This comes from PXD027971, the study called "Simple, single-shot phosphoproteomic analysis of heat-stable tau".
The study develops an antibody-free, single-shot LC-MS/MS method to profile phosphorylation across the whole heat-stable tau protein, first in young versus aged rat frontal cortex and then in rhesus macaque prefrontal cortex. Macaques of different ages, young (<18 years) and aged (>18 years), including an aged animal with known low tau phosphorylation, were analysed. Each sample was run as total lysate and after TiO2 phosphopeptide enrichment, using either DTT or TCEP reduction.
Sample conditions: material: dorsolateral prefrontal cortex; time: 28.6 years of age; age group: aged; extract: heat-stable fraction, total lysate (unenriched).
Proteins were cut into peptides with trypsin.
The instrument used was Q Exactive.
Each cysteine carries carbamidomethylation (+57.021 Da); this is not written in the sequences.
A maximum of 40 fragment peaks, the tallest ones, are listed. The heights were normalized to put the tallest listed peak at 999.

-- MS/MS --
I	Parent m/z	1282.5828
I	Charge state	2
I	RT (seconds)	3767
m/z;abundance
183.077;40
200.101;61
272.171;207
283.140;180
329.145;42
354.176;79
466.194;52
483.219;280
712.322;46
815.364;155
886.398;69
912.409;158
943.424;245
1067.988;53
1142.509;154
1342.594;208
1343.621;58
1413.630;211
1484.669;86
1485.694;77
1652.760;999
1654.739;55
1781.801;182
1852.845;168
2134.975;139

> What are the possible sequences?
AQETPGQAEPAAAAEAQGAGNENEPR
How sure: 0.99
Competing matches: nothing close

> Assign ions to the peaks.
y2 (272.17), y7 (815.36), y8 (886.40), y9 (943.42), y11 (1142.51), y13 (1342.59), y14 (1413.63), y15 (1484.67), y17 (1652.76), y18 (1781.80), y19 (1852.85), y22 (2134.98), y22 2+ (1067.99), b2 (200.10), b3 (329.15), b7 (712.32), b9 (912.41), b2-NH3 (183.08), int(PGQ) (283.14), int(PGQA) (354.18), int(PGQAE) (483.22)

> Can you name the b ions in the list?
b2, b3, b7 and b9.

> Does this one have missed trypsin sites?
None were missed.

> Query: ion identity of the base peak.
Ion y17 is the peak at m/z 1652.760: the last 17 residues (PAAAAEAQGAGNENEPR), charge 1+.